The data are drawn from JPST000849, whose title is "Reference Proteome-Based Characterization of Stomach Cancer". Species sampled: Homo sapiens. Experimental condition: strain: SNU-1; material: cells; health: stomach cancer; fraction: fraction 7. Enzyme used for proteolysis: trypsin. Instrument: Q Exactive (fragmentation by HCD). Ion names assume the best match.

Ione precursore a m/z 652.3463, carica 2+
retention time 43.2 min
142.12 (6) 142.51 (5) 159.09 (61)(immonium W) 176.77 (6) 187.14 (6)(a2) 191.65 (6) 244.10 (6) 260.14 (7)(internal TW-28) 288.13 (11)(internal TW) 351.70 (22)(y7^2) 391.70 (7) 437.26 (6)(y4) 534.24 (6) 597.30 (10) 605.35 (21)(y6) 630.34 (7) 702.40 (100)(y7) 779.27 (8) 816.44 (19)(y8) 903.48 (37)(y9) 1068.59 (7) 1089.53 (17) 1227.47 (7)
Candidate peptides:
  ITWSNPPAQGAR(+6.02) (0.99)
Elemental formula: C51[13C]6H88N18O17
Monoisotopic mass: 1302.6776 Da
Precursor error: +0.3 ppm
Share of listed intensity explained: 75%
From protein: Aspartate aminotransferase, cytoplasmic (GOT1, P17174)
Protein positions: 294-305
Species: Homo sapiens
Residues the ladder does not order: I1-W3, P7-A8, Q9-R12